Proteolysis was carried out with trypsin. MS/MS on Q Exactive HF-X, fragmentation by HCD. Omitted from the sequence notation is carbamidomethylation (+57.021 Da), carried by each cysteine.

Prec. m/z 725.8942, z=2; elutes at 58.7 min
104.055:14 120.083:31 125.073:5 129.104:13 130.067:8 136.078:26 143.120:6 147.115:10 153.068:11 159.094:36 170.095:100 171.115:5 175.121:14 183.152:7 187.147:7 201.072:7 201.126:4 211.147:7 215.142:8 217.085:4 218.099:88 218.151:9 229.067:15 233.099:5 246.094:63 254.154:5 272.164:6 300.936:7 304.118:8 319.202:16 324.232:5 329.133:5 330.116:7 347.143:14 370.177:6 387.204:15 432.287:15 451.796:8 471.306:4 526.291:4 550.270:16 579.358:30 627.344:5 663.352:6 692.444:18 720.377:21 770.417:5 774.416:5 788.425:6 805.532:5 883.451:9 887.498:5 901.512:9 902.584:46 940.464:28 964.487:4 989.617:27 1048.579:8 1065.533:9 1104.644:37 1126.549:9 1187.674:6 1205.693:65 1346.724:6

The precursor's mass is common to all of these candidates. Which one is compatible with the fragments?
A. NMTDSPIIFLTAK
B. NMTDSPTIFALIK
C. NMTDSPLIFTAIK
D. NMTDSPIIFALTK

Answer: A, NMTDSPIIFLTAK. b and y ion matches: 14 for A, 9 for B, 12 for C and 12 for D.

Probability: 99%
Labelled peaks: 147.115 is y1, 218.151 is y2, 319.202 is y3, 432.287 is y4, 579.358 is y5, 692.444 is y6, 805.532 is y7, 902.584 is y8, 451.796 is y8^2, 989.617 is y9, 1104.644 is y10, 1205.693 is y11, 246.094 is b2, 347.143 is b3, 129.104 is y1-18, 201.126 is y2-17, 1187.674 is y11-18, 229.067 is b2-17, 329.133 is b3-18, 330.116 is b3-17, 218.099 is a2, 183.152 is int(PI-28), 187.147 is int(LT-28), 211.147 is int(PI), 215.142 is int(LT), 217.085 is int(TD), 233.099 is int(MT), 304.118 is int(TDS), 324.232 is int(PII), 471.306 is int(PIIF), 104.055 is imm(M), 120.083 is imm(F)